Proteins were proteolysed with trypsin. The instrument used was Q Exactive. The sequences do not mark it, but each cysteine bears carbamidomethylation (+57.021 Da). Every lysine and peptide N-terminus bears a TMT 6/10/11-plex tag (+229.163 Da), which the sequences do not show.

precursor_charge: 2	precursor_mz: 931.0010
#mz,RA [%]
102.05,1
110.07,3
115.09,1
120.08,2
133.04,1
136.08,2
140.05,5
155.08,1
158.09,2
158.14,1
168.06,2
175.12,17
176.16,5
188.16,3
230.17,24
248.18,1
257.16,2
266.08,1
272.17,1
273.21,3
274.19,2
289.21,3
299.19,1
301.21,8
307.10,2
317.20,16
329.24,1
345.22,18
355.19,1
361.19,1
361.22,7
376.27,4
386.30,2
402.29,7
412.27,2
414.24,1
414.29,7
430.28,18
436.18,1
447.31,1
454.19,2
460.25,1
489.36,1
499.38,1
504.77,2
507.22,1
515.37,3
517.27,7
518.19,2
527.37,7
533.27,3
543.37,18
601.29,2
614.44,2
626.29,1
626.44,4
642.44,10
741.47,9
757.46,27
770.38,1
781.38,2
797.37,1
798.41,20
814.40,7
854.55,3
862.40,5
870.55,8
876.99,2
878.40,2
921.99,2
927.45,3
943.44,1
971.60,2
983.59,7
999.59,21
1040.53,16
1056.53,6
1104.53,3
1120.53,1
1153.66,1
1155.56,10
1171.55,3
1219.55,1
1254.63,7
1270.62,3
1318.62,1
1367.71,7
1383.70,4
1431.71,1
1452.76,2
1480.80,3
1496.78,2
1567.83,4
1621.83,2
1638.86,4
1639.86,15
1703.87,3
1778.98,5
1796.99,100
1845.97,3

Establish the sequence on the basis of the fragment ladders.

At charge 2+, a precursor m/z of 931.0010 gives a neutral mass of 1859.987 Da.

In the y series, reading runs from the C-terminus and begins at water plus a proton (19.018):
y1 175.12: +156.10 = R
y2 274.19: +99.07 = V
y3 345.22: +71.03 = A
y4 460.25: +115.03 = D
y ion 862.40: +402.15 = residues not identified by this step
y ion 1104.53: +242.13 = a gap that could be E + L/I
y ion 1219.55: +115.02 = D
y ion 1318.62: +99.07 = V
y ion 1431.71: +113.09 = L/I
From the last y ion to the whole peptide (MH+): 429.28 = a gap that could be L/I + S, or T + V, after taking off the terminal +229.16

b ions, from the N-terminus, starting at a proton (1.007):
b1 317.20: +316.19 = S with the terminal +229.16
b2 430.28: +113.08 = L/I
b3 543.37: +113.09 = L/I
b4 642.44: +99.07 = V
b5 757.46: +115.02 = D
b6 870.55: +113.09 = L/I
b7 999.59: +129.04 = E
b9 1153.66: +154.07 = a gap that could be G + P

Given the precursor mass, the b ion at 1153.66 and the y ion at 460.25 break bonds that are 248.09 apart: a gap that could be M(+15.99) + T

Sequence with mass gaps: SLLVDLE[gap 154.07][gap 248.09]DAVR. Mass does not tell L from I, so L stands for either.

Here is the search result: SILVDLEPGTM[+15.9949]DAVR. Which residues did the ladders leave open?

The gap of 154.07 is PG, calculated 154.074.
The gap of 248.09 is TM[+15.9949], calculated 248.083.
The peptide's calculated mass is 1859.987 Da.

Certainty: 0.99
Fragment matches:
102.05,immonium E
158.09,y1-NH3
175.12,y1
230.17,tag ion
257.16,y2-NH3
274.19,y2
289.21,a1
317.20,b1
345.22,y3
402.29,a2
412.27,b2-H2O
430.28,b2
460.25,y4
515.37,a3
518.19,internal PGTM[+15.9949]D
543.37,b3
614.44,a4
642.44,b4
757.46,b5
798.41,y8-CH4SO
862.40,y8
870.55,b6
921.99,precursor-H2O²⁺
927.45,y9-CH4SO
971.60,a7
999.59,b7
1040.53,y10-CH4SO
1104.53,y10
1153.66,b9
1155.56,y11-CH4SO
1219.55,y11
1254.63,y12-CH4SO
1318.62,y12
1367.71,y13-CH4SO
1431.71,y13
1480.80,y14-CH4SO